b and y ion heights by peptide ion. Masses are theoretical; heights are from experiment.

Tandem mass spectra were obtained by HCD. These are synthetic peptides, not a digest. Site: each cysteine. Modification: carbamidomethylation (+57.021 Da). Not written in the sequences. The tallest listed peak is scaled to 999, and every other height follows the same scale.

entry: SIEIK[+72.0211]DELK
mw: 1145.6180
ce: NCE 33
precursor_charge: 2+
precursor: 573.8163
peak_mz: [946.509, 817.467, 704.383, 530.300, 504.266, 443.250, 389.239, 330.166, 322.187, 260.197, 201.123, 147.113]
abundance: [999, 434, 472, 175, 263, 83, 95, 369, 48, 173, 933, 580]
ion: ["y7", "y6", "y5", "y8^2", "y4", "b4", "y3", "b3", "b5^2", "y2", "b2", "y1"]

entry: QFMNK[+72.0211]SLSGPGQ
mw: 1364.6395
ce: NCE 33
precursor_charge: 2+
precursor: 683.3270
peak_mz: [1065.503, 1008.482, 921.450, 808.366, 721.334, 645.320, 558.288, 521.218, 445.204, 407.175, 404.687, 358.172, 301.151, 276.134, 204.098, 147.076]
abundance: [24, 22, 48, 61, 40, 28, 44, 50, 225, 60, 17, 504, 999, 102, 295, 412]
ion: ["b9", "b8", "b7", "b6", "b5", "y7", "y6", "b4", "y5", "b3", "b6^2", "y4", "y3", "b2", "y2", "y1"]

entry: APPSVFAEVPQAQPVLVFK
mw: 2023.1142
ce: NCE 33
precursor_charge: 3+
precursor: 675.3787
peak_mz: [1194.615, 1126.662, 1123.578, 1029.609, 995.520, 901.551, 898.467, 830.513, 799.398, 702.455, 670.356, 613.369, 605.402, 599.319, 563.835, 506.334, 452.250, 393.250, 353.182, 351.731, 294.181, 266.150, 197.128, 169.097, 147.113]
abundance: [20, 539, 31, 133, 18, 539, 651, 128, 569, 999, 146, 16, 39, 285, 487, 165, 123, 246, 49, 60, 362, 74, 180, 173, 184]
ion: ["b12", "y10", "b11", "y9", "b10", "y8", "b9", "y7", "b8", "y6", "b7", "y11^2", "y5", "b6", "y10^2", "y4", "b5", "y3", "b4", "y6^2", "y2", "b3", "y3^2", "b2", "y1"]

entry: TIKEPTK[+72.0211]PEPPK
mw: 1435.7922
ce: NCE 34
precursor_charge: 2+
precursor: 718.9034
peak_mz: [1096.589, 868.477, 567.314, 470.261, 384.219, 341.218, 244.166, 215.139, 147.113]
abundance: [258, 375, 272, 579, 717, 400, 284, 257, 999]
ion: ["b9", "y7", "y5", "y4", "y6^2", "y3", "y2", "b2", "y1"]

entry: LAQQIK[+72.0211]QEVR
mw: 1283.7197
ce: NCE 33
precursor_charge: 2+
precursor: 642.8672
peak_mz: [1171.643, 1100.606, 972.547, 844.489, 731.405, 554.330, 550.807, 531.289, 441.246, 422.748, 403.230, 366.206, 313.187, 274.187, 185.128, 175.119]
abundance: [134, 297, 809, 758, 999, 26, 15, 428, 148, 26, 170, 49, 153, 249, 179, 278]
ion: ["y9", "y8", "y7", "y6", "y5", "b5", "y8^2", "y4", "b4", "y6^2", "y3", "y5^2", "b3", "y2", "b2", "y1"]

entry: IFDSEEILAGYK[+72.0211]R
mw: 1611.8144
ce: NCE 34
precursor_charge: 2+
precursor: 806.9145
peak_mz: [1352.669, 1237.642, 1021.568, 892.525, 779.441, 666.357, 595.320, 175.119]
abundance: [293, 139, 140, 98, 149, 224, 157, 999]
ion: ["y11", "y10", "y8", "y7", "y6", "y5", "y4", "y1"]

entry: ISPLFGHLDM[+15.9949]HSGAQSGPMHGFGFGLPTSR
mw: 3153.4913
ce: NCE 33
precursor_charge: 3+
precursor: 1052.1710
peak_mz: [1175.596, 1038.537, 981.515, 834.447, 630.357, 588.301, 460.251, 175.119]
abundance: [251, 999, 265, 233, 228, 194, 422, 468]
ion: ["y11", "y10", "y9", "y8", "y6", "y11^2", "y4", "y1"]

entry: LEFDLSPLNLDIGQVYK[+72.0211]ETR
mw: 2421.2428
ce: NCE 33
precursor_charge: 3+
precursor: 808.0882
peak_mz: [1507.775, 1393.732, 1280.648, 1257.636, 1165.621, 1052.537, 1029.525, 995.516, 915.482, 867.457, 859.460, 802.398, 768.389, 705.345, 618.313, 605.325, 505.229, 434.232, 405.209, 390.202, 384.698, 303.166, 276.167, 243.134, 175.119]
abundance: [94, 65, 306, 79, 239, 999, 62, 259, 49, 436, 26, 42, 826, 116, 45, 246, 101, 30, 193, 30, 56, 35, 212, 278, 158]
ion: ["y12", "y11", "y10", "b11", "y9", "y8", "b9", "y7", "b8", "y6", "y14^2", "b7", "y5", "b6", "b5", "y4", "b4", "y6^2", "y3", "b3", "y5^2", "y4^2", "y2", "b2", "y1"]

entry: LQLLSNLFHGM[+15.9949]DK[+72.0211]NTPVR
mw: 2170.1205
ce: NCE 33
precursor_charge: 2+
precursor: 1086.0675
peak_mz: [1389.658, 1242.590, 1105.531, 901.474, 786.447, 669.393, 472.288, 371.240, 355.234, 242.150, 175.119]
abundance: [77, 73, 130, 55, 234, 66, 49, 202, 556, 999, 201]
ion: ["y11", "y10", "y9", "y7", "y6", "b6", "y4", "y3", "b3", "b2", "y1"]

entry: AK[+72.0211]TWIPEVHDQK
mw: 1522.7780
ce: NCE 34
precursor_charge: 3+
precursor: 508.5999
peak_mz: [965.505, 852.421, 626.326, 576.296, 527.257, 426.714, 390.198, 373.208, 313.666, 275.171, 272.160, 187.108, 147.113, 138.089]
abundance: [149, 999, 178, 179, 190, 288, 58, 334, 42, 117, 344, 129, 318, 35]
ion: ["y8", "y7", "y5", "y9^2", "y4", "y7^2", "y3", "b3", "y5^2", "y2", "b2", "b3^2", "y1", "y2^2"]

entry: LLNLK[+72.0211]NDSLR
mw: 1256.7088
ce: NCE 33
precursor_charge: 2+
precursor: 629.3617
peak_mz: [1144.632, 1031.548, 917.505, 804.421, 654.419, 604.305, 572.820, 516.278, 490.262, 459.256, 454.302, 402.714, 375.235, 341.218, 288.203, 227.175, 175.119]
abundance: [108, 999, 421, 758, 15, 467, 12, 27, 97, 59, 26, 28, 216, 301, 33, 261, 113]
ion: ["y9", "y8", "y7", "y6", "b5", "y5", "y9^2", "y8^2", "y4", "y7^2", "b4", "y6^2", "y3", "b3", "y2", "b2", "y1"]

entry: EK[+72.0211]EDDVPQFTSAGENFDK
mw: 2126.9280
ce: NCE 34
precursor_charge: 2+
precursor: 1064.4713
peak_mz: [1340.612, 968.432, 867.384, 780.352, 710.317, 709.315, 523.251, 459.209, 330.166, 147.113]
abundance: [999, 360, 311, 359, 483, 424, 307, 162, 650, 354]
ion: ["y12", "y9", "y8", "y7", "b12^2", "y6", "y4", "b3", "b2", "y1"]

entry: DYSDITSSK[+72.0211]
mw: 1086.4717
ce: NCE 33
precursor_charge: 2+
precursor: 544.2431
peak_mz: [494.246, 481.157, 393.198, 366.130, 306.166, 279.098, 219.134]
abundance: [180, 231, 165, 127, 999, 274, 799]
ion: ["y4", "b4", "y3", "b3", "y2", "b2", "y1"]

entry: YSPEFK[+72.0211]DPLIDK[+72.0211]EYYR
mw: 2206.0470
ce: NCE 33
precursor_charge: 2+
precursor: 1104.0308
peak_mz: [1956.959, 1859.906, 1730.864, 1583.795, 1383.679, 1268.652, 1171.599, 1058.515, 978.983, 945.431, 830.404, 824.383, 634.830, 630.288, 624.266, 501.246, 477.198, 348.155, 338.182, 251.103, 175.119]
abundance: [11, 16, 69, 144, 310, 999, 40, 95, 43, 168, 252, 16, 16, 53, 18, 64, 25, 8, 36, 16, 76]
ion: ["y14", "y13", "y12", "y11", "y10", "y9", "y8", "y7", "y14^2", "y6", "y5", "b6", "y9^2", "y4", "b5", "y3", "b4", "b3", "y2", "b2", "y1"]